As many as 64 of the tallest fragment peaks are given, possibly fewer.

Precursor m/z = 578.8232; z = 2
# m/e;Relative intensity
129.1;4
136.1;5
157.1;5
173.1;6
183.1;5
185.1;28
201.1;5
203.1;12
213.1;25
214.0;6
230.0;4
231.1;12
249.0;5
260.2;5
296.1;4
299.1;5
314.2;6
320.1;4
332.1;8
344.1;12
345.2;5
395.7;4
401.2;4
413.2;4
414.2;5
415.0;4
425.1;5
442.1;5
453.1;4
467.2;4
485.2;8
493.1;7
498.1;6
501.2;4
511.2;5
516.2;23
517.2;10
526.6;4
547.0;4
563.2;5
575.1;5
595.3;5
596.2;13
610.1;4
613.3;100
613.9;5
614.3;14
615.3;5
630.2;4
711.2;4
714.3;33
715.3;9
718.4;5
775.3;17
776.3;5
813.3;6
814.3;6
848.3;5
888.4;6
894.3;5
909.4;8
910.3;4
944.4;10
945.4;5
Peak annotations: {"y3 +QGK": 332.1, "y5 +PS": 516.2, "y6 +P": 613.3, "y7 +T": 714.3, "y8 +V": 813.3, "y9 +M": 944.4, "b2 +IV": 213.1, "b3 +M": 344.1, "y1-H2O": 129.1, "y3-H2O": 314.2, "y4-H2O": 401.2, "y6-H2O": 595.3, "y6-NH3": 596.2, "b4-H2O": 425.1, "a2": 185.1, "y5 iso1": 517.2, "y7 iso1": 715.3, "y9 iso1": 945.4}
Rank 1: IVMVTPPSQGK
Chance of being right: 99%
Mods: none
Formula: C51H89N13O15S
Precursor error: -0.3 ppm
Measured neutral mass: 1155.632 Da
Stretches of unproven order: I1-V2, P7-S8, Q9-K11

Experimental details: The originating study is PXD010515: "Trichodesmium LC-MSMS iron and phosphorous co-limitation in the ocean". Sample from Trichodesmium erythraeum IMS101. Conditions of this sample: strain: IMS101. Protein digestion was performed with trypsin. Run on Orbitrap Fusion. Fragment tolerance: 0.5 m/z.